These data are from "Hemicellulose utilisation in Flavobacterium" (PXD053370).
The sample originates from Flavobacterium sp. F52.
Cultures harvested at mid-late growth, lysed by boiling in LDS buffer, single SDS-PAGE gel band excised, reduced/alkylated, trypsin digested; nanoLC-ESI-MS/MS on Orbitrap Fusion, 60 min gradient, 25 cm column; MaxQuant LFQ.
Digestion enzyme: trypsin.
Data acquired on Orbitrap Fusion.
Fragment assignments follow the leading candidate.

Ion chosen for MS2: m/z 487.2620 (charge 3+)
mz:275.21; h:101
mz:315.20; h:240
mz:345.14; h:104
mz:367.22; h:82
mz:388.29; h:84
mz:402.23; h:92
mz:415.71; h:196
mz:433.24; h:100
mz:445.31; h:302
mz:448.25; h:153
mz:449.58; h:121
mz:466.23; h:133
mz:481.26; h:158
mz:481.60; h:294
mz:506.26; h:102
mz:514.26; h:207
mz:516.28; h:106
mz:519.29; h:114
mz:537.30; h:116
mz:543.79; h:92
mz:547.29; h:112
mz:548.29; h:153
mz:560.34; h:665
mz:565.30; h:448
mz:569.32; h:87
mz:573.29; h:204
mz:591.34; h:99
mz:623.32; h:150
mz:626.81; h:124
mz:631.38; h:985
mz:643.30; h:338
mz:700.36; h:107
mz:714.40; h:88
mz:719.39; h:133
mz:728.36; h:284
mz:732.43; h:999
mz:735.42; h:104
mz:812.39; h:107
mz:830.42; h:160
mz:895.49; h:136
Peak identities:
| m/z | ion |
|---|---|
| 275.21 | y(2) |
| 388.29 | y(3) |
| 445.31 | y(4) |
| 560.34 | y(5) |
| 631.38 | y(6) |
| 732.43 | y(7) |
| 895.49 | y(8) |
| 448.25 | y(8)++ |
| 573.29 | y(10)++ |
| 315.20 | b(3) |
| 402.23 | b(4) |
| 565.30 | b(5) |
| 728.36 | b(6) |
| 714.40 | y(7)-H2O |
| 547.29 | b(5)-H2O |
| 537.30 | a(5) |
| 700.36 | a(6) |
| 481.26 | p-H2O+++ |
| 345.14 | int. TADG |
Suggested sequence: SKVSYYTADGLKK
Confidence: high, 99%
Modifications: none | Molecular formula: C66H106N16O21 | Precursor error: -5.2 ppm | Matched intensity: 64% | Backbone bonds with an ion: 9 of 12 | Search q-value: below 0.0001 | Measured neutral mass: 1458.764 Da